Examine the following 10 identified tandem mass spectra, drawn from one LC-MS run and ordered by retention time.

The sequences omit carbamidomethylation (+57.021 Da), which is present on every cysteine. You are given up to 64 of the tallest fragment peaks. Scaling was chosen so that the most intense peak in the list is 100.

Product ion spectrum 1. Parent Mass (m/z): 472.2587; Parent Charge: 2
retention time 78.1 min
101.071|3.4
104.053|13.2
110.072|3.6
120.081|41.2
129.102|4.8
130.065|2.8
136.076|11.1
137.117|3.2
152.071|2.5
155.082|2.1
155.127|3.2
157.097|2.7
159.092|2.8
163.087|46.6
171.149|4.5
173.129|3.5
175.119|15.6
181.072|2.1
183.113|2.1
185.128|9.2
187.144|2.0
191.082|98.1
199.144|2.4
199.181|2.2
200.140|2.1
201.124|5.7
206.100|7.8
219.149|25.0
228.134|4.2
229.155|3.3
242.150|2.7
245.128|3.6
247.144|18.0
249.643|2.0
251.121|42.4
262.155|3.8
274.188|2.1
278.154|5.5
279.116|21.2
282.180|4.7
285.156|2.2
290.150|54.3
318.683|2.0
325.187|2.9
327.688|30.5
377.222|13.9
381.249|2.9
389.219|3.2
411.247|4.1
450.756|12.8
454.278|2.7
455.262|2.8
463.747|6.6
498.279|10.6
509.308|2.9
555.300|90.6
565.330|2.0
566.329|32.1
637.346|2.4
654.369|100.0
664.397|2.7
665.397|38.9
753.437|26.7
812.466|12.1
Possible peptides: {"[Carbamyl]-FVVGSHVR": "99%"}
Mods: carbamylation on the N-terminus
Elemental formula: C42H66N14O11
Precursor mass error: -0.7 ppm
Order not fixed by the main ion series: none
Fragment assignments: {"immonium H": 110.072, "immonium F": 120.081, "VG-CO internal": 129.102, "VG internal": 157.097, "a1": 163.087, "VV-CO internal": 171.149, "y1": 175.119, "b1": 191.082, "VV internal": 199.144, "y4++": 249.643, "a2": 262.155, "y2": 274.188, "y5++": 278.154, "b2": 290.150, "y6-H2O++": 318.683, "y6++": 327.688, "y7++": 377.222, "b3": 389.219, "y3": 411.247, "precursor-NH3++": 463.747, "y4": 498.279, "y5": 555.300, "y6-NH3": 637.346, "y6": 654.369, "y7": 753.437}

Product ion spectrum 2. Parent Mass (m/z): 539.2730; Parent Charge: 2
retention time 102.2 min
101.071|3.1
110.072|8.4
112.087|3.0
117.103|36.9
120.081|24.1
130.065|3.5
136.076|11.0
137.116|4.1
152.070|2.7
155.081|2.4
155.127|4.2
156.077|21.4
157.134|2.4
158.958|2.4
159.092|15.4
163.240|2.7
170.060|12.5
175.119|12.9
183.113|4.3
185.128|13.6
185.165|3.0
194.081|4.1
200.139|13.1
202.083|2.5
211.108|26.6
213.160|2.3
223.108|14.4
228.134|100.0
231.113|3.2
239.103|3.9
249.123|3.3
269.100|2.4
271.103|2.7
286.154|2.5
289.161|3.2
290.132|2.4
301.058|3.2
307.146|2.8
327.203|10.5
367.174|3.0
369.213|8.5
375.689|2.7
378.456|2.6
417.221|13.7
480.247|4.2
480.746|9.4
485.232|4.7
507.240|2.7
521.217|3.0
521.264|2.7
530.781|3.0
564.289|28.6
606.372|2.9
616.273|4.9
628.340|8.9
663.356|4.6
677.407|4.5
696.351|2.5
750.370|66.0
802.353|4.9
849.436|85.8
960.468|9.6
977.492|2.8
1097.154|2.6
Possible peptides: {"VQVWFQNR as its M+1 isotope": "90%"}
Mods: none
Elemental formula: C50H73N15O12
Order not fixed by the main ion series: none
Fragment assignments: {"immonium Q": 101.071, "immonium R-NH3": 112.087, "immonium F": 120.081, "immonium W": 159.092, "y1": 175.119, "a2": 200.139, "b2-NH3": 211.108, "b2": 228.134, "VW internal": 286.154, "y2": 289.161, "b3": 327.203, "y5-NH3++": 367.174, "y5++": 375.689, "y3": 417.221, "y4": 564.289, "y5": 750.370, "y6": 849.436, "y7-NH3": 960.468, "y7": 977.492}

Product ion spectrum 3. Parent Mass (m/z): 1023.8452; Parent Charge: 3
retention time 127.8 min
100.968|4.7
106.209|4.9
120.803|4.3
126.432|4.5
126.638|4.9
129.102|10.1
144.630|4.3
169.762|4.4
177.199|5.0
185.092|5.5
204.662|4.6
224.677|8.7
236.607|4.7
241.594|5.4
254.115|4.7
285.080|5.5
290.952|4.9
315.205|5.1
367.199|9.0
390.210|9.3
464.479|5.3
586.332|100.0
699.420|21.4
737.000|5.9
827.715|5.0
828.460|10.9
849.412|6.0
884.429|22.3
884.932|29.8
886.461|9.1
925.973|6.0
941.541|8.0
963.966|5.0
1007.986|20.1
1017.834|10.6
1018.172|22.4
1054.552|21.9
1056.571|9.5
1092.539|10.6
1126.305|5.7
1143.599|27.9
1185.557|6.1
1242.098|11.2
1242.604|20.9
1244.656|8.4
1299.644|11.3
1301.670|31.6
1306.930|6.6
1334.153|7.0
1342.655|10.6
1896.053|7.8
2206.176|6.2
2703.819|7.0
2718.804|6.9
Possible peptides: {"SPSLSGASAKPAPQSSENAGTSDLELPVSQR as its M+1 isotope": "90%"}
Mods: none
Elemental formula: C127H210N38O50
Order not fixed by the main ion series: S1-P2, S3-L4, S5-K10, P11-A12, P13-A19, P27-V28, S29-R31
Fragment assignments: {"b2": 185.092, "b3-H2O": 254.115, "b4-H2O": 367.199, "y3": 390.210, "y5": 586.332, "y6": 699.420, "y7": 828.460, "b19++": 884.429, "b19++ isotope": 884.932, "b10": 886.461, "y8": 941.541, "y19++": 1007.986, "precursor-NH3+++": 1017.834, "precursor-NH3+++ isotope": 1018.172, "b12": 1054.552, "y9": 1056.571, "y10": 1143.599, "b25++": 1185.557, "b26++": 1242.098, "b26++ isotope": 1242.604, "y11": 1244.656, "y12": 1301.670, "y27-NH3++": 1334.153, "y27++": 1342.655}

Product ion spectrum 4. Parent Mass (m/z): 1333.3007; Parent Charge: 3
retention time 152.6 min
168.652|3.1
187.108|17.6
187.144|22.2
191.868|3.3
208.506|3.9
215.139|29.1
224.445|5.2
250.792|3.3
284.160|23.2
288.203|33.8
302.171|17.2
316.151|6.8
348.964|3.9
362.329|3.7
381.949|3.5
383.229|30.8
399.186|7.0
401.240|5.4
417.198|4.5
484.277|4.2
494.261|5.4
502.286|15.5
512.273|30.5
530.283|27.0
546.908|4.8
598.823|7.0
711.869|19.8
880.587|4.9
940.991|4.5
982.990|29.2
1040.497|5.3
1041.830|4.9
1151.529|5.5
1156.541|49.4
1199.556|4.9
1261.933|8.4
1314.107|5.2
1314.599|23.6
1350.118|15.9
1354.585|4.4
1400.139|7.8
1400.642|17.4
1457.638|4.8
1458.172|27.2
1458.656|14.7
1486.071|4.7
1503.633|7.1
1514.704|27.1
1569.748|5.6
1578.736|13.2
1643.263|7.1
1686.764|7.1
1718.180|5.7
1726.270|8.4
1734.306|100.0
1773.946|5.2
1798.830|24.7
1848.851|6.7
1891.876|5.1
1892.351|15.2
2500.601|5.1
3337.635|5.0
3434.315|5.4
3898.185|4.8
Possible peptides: {"TLSVEPSQQLDTASTEETDPETSQPEPNRPSELDLR as its M+1 isotope": "90%"}
Mods: none
Elemental formula: C165H266N46O69
Order not fixed by the main ion series: T1-L2, P6-D11, T12-A13, S14-T18, P20-Q24, P25-E26, P27-D34, L35-R36
Fragment assignments: {"SV internal": 187.108, "a2": 187.144, "b2": 215.139, "b3-H2O": 284.160, "y2": 288.203, "b3": 302.171, "SVE internal": 316.151, "b4-H2O": 383.229, "b4": 401.240, "a5": 502.286, "b5-H2O": 512.273, "b5": 530.283, "y10++": 598.823, "y12++": 711.869, "y17++": 982.990, "y18++": 1040.497, "y23++": 1314.107, "y23++ isotope": 1314.599, "y25++": 1400.139, "y25++ isotope": 1400.642, "y31++": 1734.306, "y32++": 1798.830, "y34++": 1891.876}

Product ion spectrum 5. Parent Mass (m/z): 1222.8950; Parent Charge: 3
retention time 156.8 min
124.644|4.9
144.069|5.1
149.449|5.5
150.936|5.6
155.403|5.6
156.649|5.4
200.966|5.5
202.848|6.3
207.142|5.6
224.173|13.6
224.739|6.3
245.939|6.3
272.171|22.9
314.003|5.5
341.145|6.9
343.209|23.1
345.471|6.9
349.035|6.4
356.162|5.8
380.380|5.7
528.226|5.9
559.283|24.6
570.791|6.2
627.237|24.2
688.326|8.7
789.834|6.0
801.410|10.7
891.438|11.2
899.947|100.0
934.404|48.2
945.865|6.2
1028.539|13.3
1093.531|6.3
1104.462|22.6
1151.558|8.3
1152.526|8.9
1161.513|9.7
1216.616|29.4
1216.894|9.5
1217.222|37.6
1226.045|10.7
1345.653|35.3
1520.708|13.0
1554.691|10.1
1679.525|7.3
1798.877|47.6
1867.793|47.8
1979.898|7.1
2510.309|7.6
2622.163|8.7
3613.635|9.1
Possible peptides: {"GPGGNEDGPQKLDSEADAEPQDLESTNLLESEAPR as its M+1 isotope": "90%"}
Mods: none
Elemental formula: C150H237N43O64
Order not fixed by the main ion series: G1-D7, G8-E19, P20-D22, S25-T26, N27-L28, S31-E32, P34-R35
Fragment assignments: {"y2": 272.171, "PQD internal": 341.145, "y3": 343.209, "y5": 559.283, "b7": 627.237, "y6": 688.326, "y7": 801.410, "y16-NH3++": 891.438, "y16++": 899.947, "b19++": 934.404, "y9": 1028.539, "b22++": 1104.462, "y11": 1216.616, "precursor-NH3+++": 1216.894, "precursor-NH3+++ isotope": 1217.222, "y12": 1345.653, "y16": 1798.877, "b19": 1867.793}

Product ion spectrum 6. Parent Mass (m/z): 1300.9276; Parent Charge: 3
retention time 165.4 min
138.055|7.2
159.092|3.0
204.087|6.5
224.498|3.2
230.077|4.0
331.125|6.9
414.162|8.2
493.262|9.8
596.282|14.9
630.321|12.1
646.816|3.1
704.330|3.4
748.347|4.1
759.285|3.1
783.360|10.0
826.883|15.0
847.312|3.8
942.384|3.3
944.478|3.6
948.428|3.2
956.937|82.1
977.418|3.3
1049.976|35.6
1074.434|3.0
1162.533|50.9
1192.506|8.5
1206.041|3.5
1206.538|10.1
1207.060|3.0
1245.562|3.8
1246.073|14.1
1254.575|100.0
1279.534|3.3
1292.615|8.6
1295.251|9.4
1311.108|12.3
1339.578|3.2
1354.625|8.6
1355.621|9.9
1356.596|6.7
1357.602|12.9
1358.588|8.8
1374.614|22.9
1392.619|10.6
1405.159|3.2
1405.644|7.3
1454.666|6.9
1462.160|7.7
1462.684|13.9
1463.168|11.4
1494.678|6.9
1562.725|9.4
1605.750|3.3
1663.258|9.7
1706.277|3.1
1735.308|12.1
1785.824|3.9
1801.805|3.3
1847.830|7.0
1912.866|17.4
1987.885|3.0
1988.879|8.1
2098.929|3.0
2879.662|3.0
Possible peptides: {"DNTTGSNSSLNTSLPSPGAWPYSASDNSFTNVHSTSAK as its M+1 isotope": "90%"}
Mods: none
Elemental formula: C164H247N47O64
Order not fixed by the main ion series: D1-N2, T4-G5, S6-N7, S8-L10, P17-A19, P21-Y22, N27-F29, T30-V32, S34-K38
Fragment assignments: {"immonium W": 159.092, "b2": 230.077, "b3": 331.125, "b4-H2O": 414.162, "y5": 493.262, "PSPGAW internal": 596.282, "y6": 630.321, "y12++": 646.816, "y13++": 704.330, "b8-H2O": 759.285, "y15++": 783.360, "y16++": 826.883, "b9-NH3": 847.312, "y9": 944.478, "y18-NH3++": 948.428, "y18++": 956.937, "b10": 977.418, "y19++": 1049.976, "b11-NH3": 1074.434, "y22++": 1162.533, "b12": 1192.506, "y23++": 1206.041, "y23++ isotope": 1206.538, "y24-H2O++": 1245.562, "y24-NH3++": 1246.073, "y24++": 1254.575, "b13": 1279.534, "y12": 1292.615, "y25++": 1311.108, "y26++": 1354.625, "b14-H2O": 1374.614, "b14": 1392.619, "y27++": 1405.159, "y28++": 1462.160, "y14": 1494.678, "y31++": 1605.750, "y33++": 1706.277, "b19": 1801.805, "y18": 1912.866, "b20": 1987.885, "b20 isotope": 1988.879, "y19": 2098.929}

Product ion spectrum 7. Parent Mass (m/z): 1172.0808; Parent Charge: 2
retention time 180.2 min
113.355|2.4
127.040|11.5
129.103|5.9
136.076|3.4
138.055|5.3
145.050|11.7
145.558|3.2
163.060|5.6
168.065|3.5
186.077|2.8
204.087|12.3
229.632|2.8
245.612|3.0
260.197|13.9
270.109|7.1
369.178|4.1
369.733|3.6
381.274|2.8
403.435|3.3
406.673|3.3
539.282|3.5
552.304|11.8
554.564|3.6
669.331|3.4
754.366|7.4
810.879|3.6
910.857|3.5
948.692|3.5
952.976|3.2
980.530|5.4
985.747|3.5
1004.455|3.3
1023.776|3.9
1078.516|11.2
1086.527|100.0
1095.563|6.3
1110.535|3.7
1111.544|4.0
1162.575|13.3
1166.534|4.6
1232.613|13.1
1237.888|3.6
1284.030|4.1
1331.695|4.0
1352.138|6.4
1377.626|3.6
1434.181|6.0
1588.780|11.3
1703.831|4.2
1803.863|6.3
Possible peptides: {"GLPGDVTNQEVHDLLSDYELK as its M+1 isotope": "90%"}
Mods: none
Elemental formula: C102H160N26O37
Order not fixed by the main ion series: G1-L2, P3-V6, T7-N8, Q9-E10, S16-D17, Y18-E19, L20-K21
Fragment assignments: {"y1-H2O": 129.103, "immonium Y": 136.076, "y2": 260.197, "PGD internal": 270.109, "PGDV internal": 369.178, "b6": 539.282, "y4": 552.304, "b8": 754.366, "y8": 980.530, "y9-NH3": 1078.516, "y19++": 1086.527, "y9": 1095.563, "b11": 1110.535, "b11 isotope": 1111.544, "precursor-H2O++": 1162.575, "y10": 1232.613, "y11": 1331.695, "b15": 1588.780, "y15": 1803.863}

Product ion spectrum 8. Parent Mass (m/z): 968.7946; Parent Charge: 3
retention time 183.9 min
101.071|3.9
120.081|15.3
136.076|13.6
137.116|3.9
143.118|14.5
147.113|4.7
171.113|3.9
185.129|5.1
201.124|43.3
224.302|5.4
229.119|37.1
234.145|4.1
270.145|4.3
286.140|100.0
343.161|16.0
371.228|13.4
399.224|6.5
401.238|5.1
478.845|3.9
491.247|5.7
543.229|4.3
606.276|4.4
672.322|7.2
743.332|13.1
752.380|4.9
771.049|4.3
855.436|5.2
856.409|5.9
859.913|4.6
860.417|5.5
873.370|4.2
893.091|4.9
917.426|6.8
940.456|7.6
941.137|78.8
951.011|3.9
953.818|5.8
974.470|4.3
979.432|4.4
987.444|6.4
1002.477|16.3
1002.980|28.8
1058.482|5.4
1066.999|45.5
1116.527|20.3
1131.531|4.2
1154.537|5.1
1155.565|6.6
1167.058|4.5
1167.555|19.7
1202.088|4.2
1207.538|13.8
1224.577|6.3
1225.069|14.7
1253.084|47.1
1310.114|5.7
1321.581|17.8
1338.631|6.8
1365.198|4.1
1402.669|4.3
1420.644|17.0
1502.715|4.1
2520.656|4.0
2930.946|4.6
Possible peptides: {"DLGLGDTVEGLDAQVVNGYMIHDQESK as its M+1 isotope": "90%"}
Mods: none
Elemental formula: C123H195N33O46S
Order not fixed by the main ion series: D1-L2, G10-L11, A13-V15, G18-Y19, Q24-E25
Fragment assignments: {"immonium Q": 101.071, "immonium Y": 136.076, "LG-CO internal": 143.118, "y1": 147.113, "LG internal": 171.113, "a2": 201.124, "b2": 229.119, "y2": 234.145, "b3": 286.140, "GLGD internal": 343.161, "a4": 371.228, "b4": 399.224, "y4": 491.247, "y5": 606.276, "b7": 672.322, "y6": 743.332, "y7": 856.409, "y15++": 859.913, "y15++ isotope": 860.417, "y16++": 917.426, "y8": 987.444, "y18++": 1002.477, "y18++ isotope": 1002.980, "y19-NH3++": 1058.482, "y19++": 1066.999, "y20++": 1116.527, "y21++": 1167.058, "b12-H2O": 1167.555, "y10": 1207.538, "y22++": 1224.577, "y22++ isotope": 1225.069, "y23++": 1253.084, "y11": 1321.581, "y12": 1420.644}

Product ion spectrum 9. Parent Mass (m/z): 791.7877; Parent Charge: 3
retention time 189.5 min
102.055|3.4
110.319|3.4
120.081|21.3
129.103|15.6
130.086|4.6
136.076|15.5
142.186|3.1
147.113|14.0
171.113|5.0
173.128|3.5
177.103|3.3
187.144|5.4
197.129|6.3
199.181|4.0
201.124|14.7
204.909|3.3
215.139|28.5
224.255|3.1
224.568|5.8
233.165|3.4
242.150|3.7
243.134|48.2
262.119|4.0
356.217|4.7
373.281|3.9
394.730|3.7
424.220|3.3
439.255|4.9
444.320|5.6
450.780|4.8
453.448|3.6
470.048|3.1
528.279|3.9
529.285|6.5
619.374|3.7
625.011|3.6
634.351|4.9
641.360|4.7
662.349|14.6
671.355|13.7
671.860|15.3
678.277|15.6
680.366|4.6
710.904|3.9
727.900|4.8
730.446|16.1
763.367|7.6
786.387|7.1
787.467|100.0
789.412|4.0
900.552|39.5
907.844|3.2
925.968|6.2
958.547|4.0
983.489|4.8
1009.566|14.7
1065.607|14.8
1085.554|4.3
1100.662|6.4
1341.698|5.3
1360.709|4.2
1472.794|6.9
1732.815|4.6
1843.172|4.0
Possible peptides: {"IELTLNKPDFTSLIGSQAALIK as its M+1 isotope": "90%"}
Mods: none
Elemental formula: C108H182N26O33
Order not fixed by the main ion series: I1-E2, L5-T11, S16-A18
Fragment assignments: {"immonium E": 102.055, "immonium F": 120.081, "y1-H2O": 129.103, "y1-NH3": 130.086, "y1": 147.113, "IG internal": 171.113, "SL-CO internal": 173.128, "y3++": 187.144, "SL internal": 201.124, "a2": 215.139, "b2": 243.134, "b3": 356.217, "y3": 373.281, "b4-H2O": 439.255, "y4": 444.320, "y9++": 450.780, "b12-H2O++": 671.355, "b12-H2O++ isotope": 671.860, "b12++": 680.366, "b13-H2O++": 727.900, "y7": 730.446, "y8": 787.467, "y9": 900.552, "y18++": 958.547, "y20++": 1065.607, "y11": 1100.662, "b12-H2O": 1341.698, "b13": 1472.794}

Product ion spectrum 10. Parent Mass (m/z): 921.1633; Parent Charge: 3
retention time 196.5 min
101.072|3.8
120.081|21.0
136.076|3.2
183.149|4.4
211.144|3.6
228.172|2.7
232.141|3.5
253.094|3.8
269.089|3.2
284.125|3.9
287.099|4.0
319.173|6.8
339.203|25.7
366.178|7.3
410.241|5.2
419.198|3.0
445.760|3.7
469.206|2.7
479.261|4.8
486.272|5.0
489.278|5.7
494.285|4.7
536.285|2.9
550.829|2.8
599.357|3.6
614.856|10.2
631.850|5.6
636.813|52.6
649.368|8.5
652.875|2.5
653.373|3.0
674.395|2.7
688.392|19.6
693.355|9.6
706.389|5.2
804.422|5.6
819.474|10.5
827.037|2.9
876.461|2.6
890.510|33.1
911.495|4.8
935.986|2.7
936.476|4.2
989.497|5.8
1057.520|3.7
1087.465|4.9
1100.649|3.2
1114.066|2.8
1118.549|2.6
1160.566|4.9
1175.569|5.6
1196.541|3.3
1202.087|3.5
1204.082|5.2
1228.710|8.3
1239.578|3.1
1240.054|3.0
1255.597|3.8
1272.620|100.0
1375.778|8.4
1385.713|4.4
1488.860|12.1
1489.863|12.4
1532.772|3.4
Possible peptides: {"DHLIGIGIAPLQFLPGENADSLGLSGR as its M+1 isotope": "90%"}
Mods: none
Elemental formula: C123H198N34O38
Order not fixed by the main ion series: D1-H2, N18-A19, D20-L22, G23-L24, G26-R27
Fragment assignments: {"immonium Q": 101.072, "immonium F": 120.081, "PL-CO internal": 183.149, "PL internal": 211.144, "y2": 232.141, "b2": 253.094, "PGE internal": 284.125, "y3": 319.173, "PLQ internal": 339.203, "b3": 366.178, "b8++": 410.241, "b9++": 445.760, "PGENA internal": 469.206, "b4": 479.261, "PLQF internal": 486.272, "y5": 489.278, "b10++": 494.285, "b5": 536.285, "b11++": 550.829, "PLQFL internal": 599.357, "b12++": 614.856, "y13++": 636.813, "b6": 649.368, "b13++": 688.392, "y14++": 693.355, "b7": 706.389, "y8": 804.422, "b8": 819.474, "b9": 890.510, "y18++": 935.986, "y10": 989.497, "b11": 1100.649, "y11": 1118.549, "y12": 1175.569, "b12": 1228.710, "y13-NH3": 1255.597, "y13": 1272.620, "b13": 1375.778, "y14": 1385.713, "b14": 1488.860, "b14 isotope": 1489.863, "y15": 1532.772}

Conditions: Organism(s): Homo sapiens. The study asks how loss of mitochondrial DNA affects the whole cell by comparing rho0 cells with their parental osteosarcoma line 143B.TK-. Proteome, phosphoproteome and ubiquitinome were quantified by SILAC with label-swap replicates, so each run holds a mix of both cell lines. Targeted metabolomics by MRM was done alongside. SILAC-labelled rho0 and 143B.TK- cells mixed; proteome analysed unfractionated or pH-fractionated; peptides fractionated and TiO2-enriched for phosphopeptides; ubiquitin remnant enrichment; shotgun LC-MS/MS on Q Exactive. Experimental condition: material: cells; strain: 143B.TK- and its rho0 derivative (mixed); method: SILAC labelling, Q Exactive; silac mix: rho0 cells versus parental 143B.TK- cells. The proteins had been digested by trypsin. Fragmented using HCD.